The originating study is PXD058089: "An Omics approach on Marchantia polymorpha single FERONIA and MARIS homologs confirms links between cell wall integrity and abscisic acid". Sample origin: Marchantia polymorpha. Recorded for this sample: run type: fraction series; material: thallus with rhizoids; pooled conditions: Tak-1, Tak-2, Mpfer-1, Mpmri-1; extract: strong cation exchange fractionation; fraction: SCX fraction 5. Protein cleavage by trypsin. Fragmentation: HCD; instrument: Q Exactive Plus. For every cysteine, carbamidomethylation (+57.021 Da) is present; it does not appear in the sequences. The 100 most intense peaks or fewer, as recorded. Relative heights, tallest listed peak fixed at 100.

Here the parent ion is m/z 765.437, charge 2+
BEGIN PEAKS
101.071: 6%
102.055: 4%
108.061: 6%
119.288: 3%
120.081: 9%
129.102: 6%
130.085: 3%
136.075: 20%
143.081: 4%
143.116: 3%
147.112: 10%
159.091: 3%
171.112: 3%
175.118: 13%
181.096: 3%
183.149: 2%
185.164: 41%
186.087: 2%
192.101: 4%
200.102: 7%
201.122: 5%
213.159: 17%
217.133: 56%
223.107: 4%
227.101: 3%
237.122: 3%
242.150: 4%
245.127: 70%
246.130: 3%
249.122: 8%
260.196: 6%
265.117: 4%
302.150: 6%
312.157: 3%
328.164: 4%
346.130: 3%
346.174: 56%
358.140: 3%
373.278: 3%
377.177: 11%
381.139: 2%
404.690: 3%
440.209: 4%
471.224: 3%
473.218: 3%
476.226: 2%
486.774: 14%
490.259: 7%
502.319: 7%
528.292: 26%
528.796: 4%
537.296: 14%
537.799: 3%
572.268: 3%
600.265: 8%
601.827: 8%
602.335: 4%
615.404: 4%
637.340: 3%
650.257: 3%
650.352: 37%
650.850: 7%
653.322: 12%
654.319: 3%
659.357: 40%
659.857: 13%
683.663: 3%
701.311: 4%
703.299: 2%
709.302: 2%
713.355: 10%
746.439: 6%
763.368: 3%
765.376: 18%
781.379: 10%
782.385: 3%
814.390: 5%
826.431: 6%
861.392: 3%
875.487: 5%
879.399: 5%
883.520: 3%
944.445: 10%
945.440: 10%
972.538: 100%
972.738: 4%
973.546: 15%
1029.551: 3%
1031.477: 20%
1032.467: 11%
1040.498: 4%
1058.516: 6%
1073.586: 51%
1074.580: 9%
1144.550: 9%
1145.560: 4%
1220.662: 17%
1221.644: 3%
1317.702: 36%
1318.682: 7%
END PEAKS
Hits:
#1 VIPFTPEMIEILK (confidence 0.99)
Modified residues: none
Molecular formula: C73H120N14O19S
Calculated mass: 1528.8575 Da
Explained intensity: 69%
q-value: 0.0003
Protein match: Uncharacterized protein (AXG93_2587s1150, A0A176WQK5)
Location: 254-266
Species: Marchantia polymorpha
Residues whose order the peaks leave open: V1-I2
Identified fragments:
ion	m/z
y8	972.54
internal PF	245.13
internal PFT	346.17
internal PF-CO	217.13
y9	1073.59
a2	185.16
y11^2	659.36
y11-H2O^2	650.35
y11	1317.70
y9-H2O^2	528.29
y10	1220.66
b2	213.16
y8 isotope	973.55
y8^2	486.77
y9^2	537.30
y11^2 isotope	659.86
internal PEMIEI	713.36
y1	147.11
imm(F)	120.08
y9 isotope	1074.58
internal FT	249.12
y10-H2O^2	601.83
internal PEMIE	600.27
y4	502.32
y11-H2O^2 isotope	650.85
y2	260.20
y6	746.44
y1-H2O	129.10
y7	875.49
y9-H2O^2 isotope	528.80
internal PFT-H2O	328.16
y5	615.40
imm(E)	102.06
internal PFTPE	572.27
internal PEM	358.14
internal PF isotope	246.13
internal PEMI	471.22
internal PE	227.10
y1-NH3	130.09
y9^2 isotope	537.80
y3	373.28
Likely co-fragmented peptide: YTDESLVAAAQLSYQYISDR (3+), giving y1 175.12, b2 265.12, y3 377.18, y4 490.26, y5 653.32, b6 709.30, y6 781.38, b8 879.40, y7 944.45, y8 1031.48, y9 1144.55